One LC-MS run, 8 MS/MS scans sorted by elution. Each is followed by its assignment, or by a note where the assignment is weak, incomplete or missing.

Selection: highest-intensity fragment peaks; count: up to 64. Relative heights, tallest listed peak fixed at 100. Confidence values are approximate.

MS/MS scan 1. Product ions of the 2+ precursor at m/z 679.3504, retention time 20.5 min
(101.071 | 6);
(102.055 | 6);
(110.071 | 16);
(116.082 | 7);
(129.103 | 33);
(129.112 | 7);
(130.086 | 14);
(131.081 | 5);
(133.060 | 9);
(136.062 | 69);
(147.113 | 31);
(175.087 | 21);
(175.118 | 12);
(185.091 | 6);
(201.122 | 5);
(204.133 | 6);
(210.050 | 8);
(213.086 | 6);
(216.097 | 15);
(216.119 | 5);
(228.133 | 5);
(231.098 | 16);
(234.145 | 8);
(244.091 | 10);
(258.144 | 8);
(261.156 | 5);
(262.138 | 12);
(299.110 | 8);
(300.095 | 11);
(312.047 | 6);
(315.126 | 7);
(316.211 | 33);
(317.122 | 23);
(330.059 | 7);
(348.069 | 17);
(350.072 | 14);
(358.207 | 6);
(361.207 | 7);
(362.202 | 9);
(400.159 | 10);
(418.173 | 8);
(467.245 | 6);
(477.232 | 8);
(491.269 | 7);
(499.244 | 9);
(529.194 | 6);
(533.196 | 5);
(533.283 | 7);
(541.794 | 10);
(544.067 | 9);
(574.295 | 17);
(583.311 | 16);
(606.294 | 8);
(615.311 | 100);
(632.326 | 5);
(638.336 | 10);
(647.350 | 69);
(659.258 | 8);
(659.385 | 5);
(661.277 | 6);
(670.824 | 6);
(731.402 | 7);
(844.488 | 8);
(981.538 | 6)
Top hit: AGM(+15.99)THIVRDVDK [99%]
Mods: oxidation on M3
Precursor error: +3.1 ppm
Identified fragments:
- a2, 101.071
- immonium H, 110.071
- y1-H2O, 129.103
- immonium R, 129.112
- y1-NH3, 130.086
- y1, 147.113
- y2, 262.138
- y3, 361.207
- y8++, 491.269
- b9++, 499.244
- y9-NH3++, 533.283
- y9++, 541.794
- b11++, 606.294
- y10++, 615.311
- y5, 632.326
- parent-NH3++, 670.824
- y6, 731.402
- y7, 844.488
- y8, 981.538

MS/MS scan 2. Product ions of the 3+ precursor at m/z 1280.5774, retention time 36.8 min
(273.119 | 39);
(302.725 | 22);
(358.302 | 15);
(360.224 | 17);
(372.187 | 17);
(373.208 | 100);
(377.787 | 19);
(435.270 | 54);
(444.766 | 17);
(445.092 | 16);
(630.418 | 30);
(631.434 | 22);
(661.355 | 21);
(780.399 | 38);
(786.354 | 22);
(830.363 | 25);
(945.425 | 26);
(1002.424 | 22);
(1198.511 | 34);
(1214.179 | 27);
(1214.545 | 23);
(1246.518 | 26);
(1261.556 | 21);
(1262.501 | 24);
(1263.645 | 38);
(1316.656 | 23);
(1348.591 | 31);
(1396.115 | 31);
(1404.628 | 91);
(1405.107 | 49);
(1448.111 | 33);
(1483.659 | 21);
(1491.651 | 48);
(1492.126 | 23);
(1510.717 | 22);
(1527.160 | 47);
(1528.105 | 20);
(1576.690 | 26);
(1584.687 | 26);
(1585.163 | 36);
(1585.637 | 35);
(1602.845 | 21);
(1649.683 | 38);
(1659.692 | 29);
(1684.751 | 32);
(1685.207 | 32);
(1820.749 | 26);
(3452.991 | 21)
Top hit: VVSGQAEDASSPSQQVQHTQDSSHSSTQNENSQPEK via the M+1 peak [90%]
Mods: none
Identified fragments:
- internal-SGQ, 273.119
- internal-VSGQ, 372.187
- y3, 373.208
- b8, 786.354
- y15++, 830.363
- y8, 945.425
- y18++, 1002.424
- b13-NH3, 1198.511
- y34+++, 1214.179
- y11, 1261.556
- y12, 1348.591
- y25-NH3++, 1396.115
- y25++, 1404.628
- y27++, 1491.651
- y28++, 1527.160
- y29++, 1584.687
- y15, 1659.692
- y31++, 1684.751
- y34++, 1820.749

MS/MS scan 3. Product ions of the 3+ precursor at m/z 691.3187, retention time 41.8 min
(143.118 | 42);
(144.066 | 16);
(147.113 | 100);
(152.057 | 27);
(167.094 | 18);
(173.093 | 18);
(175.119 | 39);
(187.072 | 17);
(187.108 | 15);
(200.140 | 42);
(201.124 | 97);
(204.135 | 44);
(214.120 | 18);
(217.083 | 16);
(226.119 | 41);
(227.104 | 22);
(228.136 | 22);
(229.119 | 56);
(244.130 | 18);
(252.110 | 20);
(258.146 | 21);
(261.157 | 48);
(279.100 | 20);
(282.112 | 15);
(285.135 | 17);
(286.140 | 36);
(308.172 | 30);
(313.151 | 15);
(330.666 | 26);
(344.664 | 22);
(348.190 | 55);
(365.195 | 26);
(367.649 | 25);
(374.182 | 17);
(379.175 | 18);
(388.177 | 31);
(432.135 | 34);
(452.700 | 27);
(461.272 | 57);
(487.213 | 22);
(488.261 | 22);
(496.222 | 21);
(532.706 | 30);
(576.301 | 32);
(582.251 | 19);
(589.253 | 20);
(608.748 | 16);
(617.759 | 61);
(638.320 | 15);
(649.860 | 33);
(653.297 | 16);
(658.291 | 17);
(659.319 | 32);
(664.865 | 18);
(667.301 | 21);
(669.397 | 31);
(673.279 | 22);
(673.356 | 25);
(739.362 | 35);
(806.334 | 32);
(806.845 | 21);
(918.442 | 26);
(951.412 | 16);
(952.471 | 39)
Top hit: GIHGEH(+57.02)SESEGGVYDISNK [50%]; else GIH(+57.02)GEHSESEGGVYDISNK [20%]; else GIHGE(+57.02)HSESEGGVYDISNK [5%]; else none of these [25%]
The site of the modification is ambiguous.
Identified fragments under the best match:
- a2, 143.118
- y1, 147.113
- internal-GE, 187.072
- internal-IS, 201.124
- internal-GGV, 214.120
- internal-SE, 217.083
- internal-DI, 229.119
- y2-NH3, 244.130
- y2, 261.157
- internal-YD, 279.100
- b3, 308.172
- b6++, 344.664
- y3, 348.190
- b4, 365.195
- b7-H2O++, 379.175
- b7++, 388.177
- b8++, 452.700
- y4, 461.272
- b9-H2O++, 487.213
- b9++, 496.222
- y5, 576.301
- b11++, 589.253
- b12-H2O++, 608.748
- b12++, 617.759
- b13-H2O++, 658.291
- b13++, 667.301
- y6, 739.362
- b15++, 806.334
- y17++, 951.412
- y9, 952.471

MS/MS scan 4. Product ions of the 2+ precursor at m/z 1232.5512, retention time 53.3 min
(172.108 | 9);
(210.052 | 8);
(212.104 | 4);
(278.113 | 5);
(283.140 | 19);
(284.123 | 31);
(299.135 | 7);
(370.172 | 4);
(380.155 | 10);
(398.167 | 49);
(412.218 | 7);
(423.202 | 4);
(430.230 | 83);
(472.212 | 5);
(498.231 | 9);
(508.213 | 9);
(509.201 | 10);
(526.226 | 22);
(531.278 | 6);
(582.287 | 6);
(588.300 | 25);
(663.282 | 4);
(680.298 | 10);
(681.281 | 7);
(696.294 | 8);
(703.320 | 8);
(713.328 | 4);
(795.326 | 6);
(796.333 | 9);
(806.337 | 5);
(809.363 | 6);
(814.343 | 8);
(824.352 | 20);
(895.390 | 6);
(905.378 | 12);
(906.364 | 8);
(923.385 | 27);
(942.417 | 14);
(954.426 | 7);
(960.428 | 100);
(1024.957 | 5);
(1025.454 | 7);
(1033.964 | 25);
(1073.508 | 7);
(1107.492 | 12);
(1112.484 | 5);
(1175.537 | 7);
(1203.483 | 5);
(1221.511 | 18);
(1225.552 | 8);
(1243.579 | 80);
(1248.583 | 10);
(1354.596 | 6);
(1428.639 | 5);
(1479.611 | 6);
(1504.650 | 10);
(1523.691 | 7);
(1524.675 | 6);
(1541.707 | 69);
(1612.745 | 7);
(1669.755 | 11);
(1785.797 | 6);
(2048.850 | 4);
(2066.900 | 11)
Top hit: GGPGEPGQDGAP(+15.99)GQP(+15.99)GLP(+15.99)GSDGTPGEK [75%]; else none of these [25%]
Identified fragments:
- b3, 212.104
- internal-PGQ, 283.140
- internal-PGE, 284.123
- internal-P(+15.99)GQ, 299.135
- a5, 370.172
- b5-H2O, 380.155
- b5, 398.167
- y4-H2O, 412.218
- y4, 430.230
- internal-PGQDGA, 526.226
- y5, 531.278
- internal-P(+15.99)GQP(+15.99)GL, 582.287
- y6, 588.300
- b8-NH3, 663.282
- b8, 680.298
- y7, 703.320
- b9, 795.326
- a11, 895.390
- b11-H2O, 905.378
- b11-NH3, 906.364
- b11, 923.385
- y10-H2O, 942.417
- y10, 960.428
- y22-H2O++, 1024.957
- y22-NH3++, 1025.454
- y22++, 1033.964
- y11, 1073.508
- y25++, 1175.537
- b14, 1221.511
- y13-H2O, 1225.552
- y13, 1243.579
- y14-NH3, 1354.596
- b17, 1504.650
- y16-H2O, 1523.691
- y16-NH3, 1524.675
- y16, 1541.707
- y17, 1612.745
- y18, 1669.755
- y22, 2066.900

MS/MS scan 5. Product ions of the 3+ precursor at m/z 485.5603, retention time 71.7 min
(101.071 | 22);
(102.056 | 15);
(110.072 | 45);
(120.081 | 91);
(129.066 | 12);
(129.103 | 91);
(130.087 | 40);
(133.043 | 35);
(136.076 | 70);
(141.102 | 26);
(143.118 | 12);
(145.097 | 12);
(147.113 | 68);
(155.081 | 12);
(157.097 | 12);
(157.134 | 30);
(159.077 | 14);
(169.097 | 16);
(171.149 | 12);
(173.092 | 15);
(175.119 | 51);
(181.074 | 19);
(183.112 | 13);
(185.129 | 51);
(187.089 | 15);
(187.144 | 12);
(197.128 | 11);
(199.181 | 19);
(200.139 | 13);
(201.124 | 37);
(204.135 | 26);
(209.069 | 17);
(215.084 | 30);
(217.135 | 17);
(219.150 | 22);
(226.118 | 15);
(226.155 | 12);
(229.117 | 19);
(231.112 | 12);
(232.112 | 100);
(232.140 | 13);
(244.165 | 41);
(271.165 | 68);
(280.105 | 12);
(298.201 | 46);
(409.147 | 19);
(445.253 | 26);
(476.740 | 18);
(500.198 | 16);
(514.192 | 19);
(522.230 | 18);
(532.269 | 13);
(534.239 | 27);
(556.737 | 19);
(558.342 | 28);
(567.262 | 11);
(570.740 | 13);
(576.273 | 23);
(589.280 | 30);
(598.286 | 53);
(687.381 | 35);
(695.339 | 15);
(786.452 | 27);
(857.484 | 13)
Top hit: C(+57.02)VGGEVGATSALAPK, carrying a calcium ion in place of two protons (+37.947 Da) at an undetermined site [40%]; else none of these [60%]
Identified fragments:
- y1-H2O, 129.103
- y1-NH3, 130.087
- a1, 133.043
- y1, 147.113
- y2-H2O, 226.155
- a2, 232.112
- y2, 244.165
- y13-H2O++, 589.280
- y13++, 598.286

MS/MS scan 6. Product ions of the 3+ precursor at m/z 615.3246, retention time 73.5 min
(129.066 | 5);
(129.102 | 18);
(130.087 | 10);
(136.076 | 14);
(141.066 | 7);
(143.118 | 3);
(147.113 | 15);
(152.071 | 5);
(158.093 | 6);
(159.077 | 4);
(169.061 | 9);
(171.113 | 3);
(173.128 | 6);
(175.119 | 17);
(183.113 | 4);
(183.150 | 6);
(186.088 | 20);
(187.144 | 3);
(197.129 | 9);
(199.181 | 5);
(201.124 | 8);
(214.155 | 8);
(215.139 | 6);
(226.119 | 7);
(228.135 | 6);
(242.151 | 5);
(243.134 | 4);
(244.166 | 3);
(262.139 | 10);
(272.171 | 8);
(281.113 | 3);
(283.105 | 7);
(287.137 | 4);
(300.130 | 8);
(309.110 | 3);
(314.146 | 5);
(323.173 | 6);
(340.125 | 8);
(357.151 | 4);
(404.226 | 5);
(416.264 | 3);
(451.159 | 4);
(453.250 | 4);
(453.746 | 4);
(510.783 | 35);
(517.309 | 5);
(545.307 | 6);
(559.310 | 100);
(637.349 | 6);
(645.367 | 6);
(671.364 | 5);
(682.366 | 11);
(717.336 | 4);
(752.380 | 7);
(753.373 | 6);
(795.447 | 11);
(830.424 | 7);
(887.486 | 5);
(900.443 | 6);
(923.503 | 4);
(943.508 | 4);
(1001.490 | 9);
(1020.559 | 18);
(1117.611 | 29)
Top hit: ANNGQQLPPQLHEQLR via the M+1 peak [98%]
Mods: none
Identified fragments:
- a2, 158.093
- b2-NH3, 169.061
- y1, 175.119
- b2, 186.088
- internal-QL-CO, 214.155
- internal-PQ, 226.119
- internal-QL, 242.151
- b3-NH3, 283.105
- b3, 300.130
- internal-GQQ, 314.146
- internal-PPQ, 323.173
- b4-NH3, 340.125
- b4, 357.151
- y3, 416.264
- y7-H2O++, 453.250
- y7-NH3++, 453.746
- y8++, 510.783
- y4, 545.307
- y9++, 559.310
- y11-NH3++, 671.364
- y5, 682.366
- y6, 795.447
- y7, 923.503
- y8, 1020.559
- y9, 1117.611

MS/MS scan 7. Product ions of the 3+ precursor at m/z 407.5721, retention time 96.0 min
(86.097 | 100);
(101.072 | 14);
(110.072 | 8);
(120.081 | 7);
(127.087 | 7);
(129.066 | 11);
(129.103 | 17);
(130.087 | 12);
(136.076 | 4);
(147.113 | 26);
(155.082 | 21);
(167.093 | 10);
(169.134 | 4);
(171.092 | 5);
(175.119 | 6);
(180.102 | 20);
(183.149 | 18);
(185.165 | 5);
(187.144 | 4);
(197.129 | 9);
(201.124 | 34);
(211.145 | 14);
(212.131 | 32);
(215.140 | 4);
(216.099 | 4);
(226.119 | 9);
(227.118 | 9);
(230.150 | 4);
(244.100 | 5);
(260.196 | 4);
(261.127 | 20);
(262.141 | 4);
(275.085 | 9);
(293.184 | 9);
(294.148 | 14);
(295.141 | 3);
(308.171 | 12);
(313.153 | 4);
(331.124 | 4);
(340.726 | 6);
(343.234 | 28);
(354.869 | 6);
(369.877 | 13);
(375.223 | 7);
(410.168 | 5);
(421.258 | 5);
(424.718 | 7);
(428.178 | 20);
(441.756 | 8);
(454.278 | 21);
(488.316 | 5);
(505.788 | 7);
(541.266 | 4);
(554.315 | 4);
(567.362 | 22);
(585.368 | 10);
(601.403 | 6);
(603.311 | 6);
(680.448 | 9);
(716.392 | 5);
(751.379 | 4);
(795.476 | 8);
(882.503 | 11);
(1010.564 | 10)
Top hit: LPGASDIIH(+57.02)IK [90%]
Mods: carbamidomethylation on H9
Precursor error: +1.6 ppm
Identified fragments:
- immonium L/I, 86.097
- immonium H, 110.072
- y1-H2O, 129.103
- y1-NH3, 130.087
- y1, 147.113
- a2, 183.149
- b2, 211.145
- internal-GAS, 216.099
- internal-PGA, 226.119
- y2, 260.196
- internal-PGAS, 313.153
- internal-GASD, 331.124
- y5++, 340.726
- y10+++, 369.877
- internal-IIH(+57.02), 421.258
- internal-PGASD, 428.178
- y7++, 441.756
- y3, 454.278
- y9++, 505.788
- b6, 541.266
- y10++, 554.315
- y4, 567.362
- y5, 680.448
- y6, 795.476
- y7, 882.503
- y9, 1010.564

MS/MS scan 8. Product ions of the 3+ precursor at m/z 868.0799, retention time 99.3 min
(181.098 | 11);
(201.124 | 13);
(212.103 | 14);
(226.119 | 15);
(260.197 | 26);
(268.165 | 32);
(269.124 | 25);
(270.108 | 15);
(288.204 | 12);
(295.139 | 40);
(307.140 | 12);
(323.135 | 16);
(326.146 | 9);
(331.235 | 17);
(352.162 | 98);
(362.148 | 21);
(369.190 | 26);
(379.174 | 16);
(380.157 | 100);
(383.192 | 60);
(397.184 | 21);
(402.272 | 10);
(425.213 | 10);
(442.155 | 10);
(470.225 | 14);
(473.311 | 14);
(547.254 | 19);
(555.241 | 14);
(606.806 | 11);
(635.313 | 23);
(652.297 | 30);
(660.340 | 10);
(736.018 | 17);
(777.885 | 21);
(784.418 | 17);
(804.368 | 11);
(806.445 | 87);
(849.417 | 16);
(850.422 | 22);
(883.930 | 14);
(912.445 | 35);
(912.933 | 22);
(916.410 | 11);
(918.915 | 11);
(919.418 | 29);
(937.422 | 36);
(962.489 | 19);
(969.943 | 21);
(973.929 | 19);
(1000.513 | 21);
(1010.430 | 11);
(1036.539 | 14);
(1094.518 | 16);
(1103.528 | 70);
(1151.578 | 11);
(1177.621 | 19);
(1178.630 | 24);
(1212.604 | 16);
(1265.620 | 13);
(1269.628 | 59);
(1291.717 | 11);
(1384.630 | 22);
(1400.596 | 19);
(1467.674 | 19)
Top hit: GPNGAPGLDGPDGLDGPDGHP(+15.99)GYAAAIK [70%]; else none of these [30%]
Identified fragments:
- internal-PN, 212.103
- internal-GAP, 226.119
- y2, 260.197
- internal-PGL, 268.165
- b3, 269.124
- internal-DGP, 270.108
- b4, 326.146
- y3, 331.235
- a5, 369.190
- b5-H2O, 379.174
- b5-NH3, 380.157
- internal-PGLD, 383.192
- b5, 397.184
- y4, 402.272
- y5, 473.311
- internal-P(+15.99)GYAAA, 547.254
- internal-PDGLDG, 555.241
- y12++, 606.806
- y13++, 635.313
- y16++, 777.885
- y8, 806.445
- y18++, 883.930
- y19++, 912.445
- b11-NH3, 916.410
- y20++, 969.943
- y10, 1000.513
- y23-H2O++, 1094.518
- y23++, 1103.528
- y12, 1212.604
- y13, 1269.628

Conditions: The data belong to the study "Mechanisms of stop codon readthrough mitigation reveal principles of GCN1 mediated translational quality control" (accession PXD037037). Organisms in this study: Caenorhabditis elegans and Homo sapiens. The protease used was trypsin. Instrument: Q Exactive HF; fragmentation: HCD.